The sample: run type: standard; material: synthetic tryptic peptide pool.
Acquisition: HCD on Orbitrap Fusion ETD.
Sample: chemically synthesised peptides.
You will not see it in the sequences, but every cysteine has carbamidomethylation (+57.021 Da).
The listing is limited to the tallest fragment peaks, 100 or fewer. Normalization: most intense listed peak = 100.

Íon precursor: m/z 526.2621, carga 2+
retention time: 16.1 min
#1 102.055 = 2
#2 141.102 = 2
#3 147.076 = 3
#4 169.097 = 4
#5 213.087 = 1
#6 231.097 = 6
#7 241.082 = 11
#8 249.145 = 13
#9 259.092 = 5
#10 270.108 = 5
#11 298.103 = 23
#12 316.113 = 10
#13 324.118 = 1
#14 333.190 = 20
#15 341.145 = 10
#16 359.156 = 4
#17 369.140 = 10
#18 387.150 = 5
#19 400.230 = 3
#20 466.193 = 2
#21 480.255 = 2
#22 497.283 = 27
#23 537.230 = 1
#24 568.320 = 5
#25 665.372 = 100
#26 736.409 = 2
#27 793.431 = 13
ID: EEGAPAPPGAR, almost certain, 99%
Calculated mass: 1050.5094 Da; Precursor mass error: +0.2 ppm; Bond coverage: 6 of 10; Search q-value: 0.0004; Neutral mass: 1050.510 Da; Specificity: one end was not made by the enzyme
Fragment ions: 400.230 y4, 497.283 y5, 249.145 y5^2, 568.320 y6, 665.372 y7, 333.190 y7^2, 736.409 y8, 793.431 y9, 259.092 b2, 316.113 b3, 387.150 b4, 480.255 y5-NH3, 241.082 b2-H2O, 298.103 b3-H2O, 369.140 b4-H2O, 466.193 b5-H2O, 537.230 b6-H2O, 102.055 a1, 231.097 a2, 359.156 a4, 141.102 AP-CO internal, 169.097 AP internal